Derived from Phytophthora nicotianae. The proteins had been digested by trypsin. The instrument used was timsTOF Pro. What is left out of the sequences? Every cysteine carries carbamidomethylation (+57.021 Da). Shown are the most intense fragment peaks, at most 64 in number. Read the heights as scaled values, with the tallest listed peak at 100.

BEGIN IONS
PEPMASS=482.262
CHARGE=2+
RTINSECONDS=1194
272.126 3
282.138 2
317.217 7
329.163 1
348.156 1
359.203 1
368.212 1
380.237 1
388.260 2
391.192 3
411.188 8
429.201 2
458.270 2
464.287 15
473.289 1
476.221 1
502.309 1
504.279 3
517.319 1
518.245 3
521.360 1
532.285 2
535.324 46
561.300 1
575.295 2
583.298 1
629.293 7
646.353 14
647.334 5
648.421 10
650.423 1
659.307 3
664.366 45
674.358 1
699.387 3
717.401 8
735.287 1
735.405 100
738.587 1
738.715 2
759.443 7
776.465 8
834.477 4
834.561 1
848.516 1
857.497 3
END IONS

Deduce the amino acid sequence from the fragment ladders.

Precursor: m/z 482.262; charge: 2+; neutral mass: 962.509 Da.

y series, read from the C-terminus, starting from water plus a proton (19.018):
y 317.217: +298.199 = unidentified residues
y 464.287: +147.070 = F
y 535.324: +71.037 = A
y 664.366: +129.042 = E
y 735.405: +71.039 = A
y 834.477: +99.072 = V
How far from the last y ion to MH+? 129.04 = E

These steps get as far as EVAEAF[298.199], leaving the gaps open.

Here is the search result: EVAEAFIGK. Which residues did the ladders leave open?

298.199: IGK, 298.200 by calculation
Its calculated mass is 962.507 Da, and the precursor gives 962.509.

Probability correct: 0.99
Ion assignments:
| m/z | ion |
|---|---|
| 317.217 | y3 |
| 464.287 | y4 |
| 535.324 | y5 |
| 664.366 | y6 |
| 735.405 | y7 |
| 368.212 | y7 2+ |
| 834.477 | y8 |
| 429.201 | b4 |
| 646.353 | y6-H2O |
| 647.334 | y6-NH3 |
| 717.401 | y7-H2O |
| 359.203 | y7-H2O 2+ |
| 411.188 | b4-H2O |
| 629.293 | b6-H2O |
| 272.126 | internal AEA |
| 348.156 | internal EAF |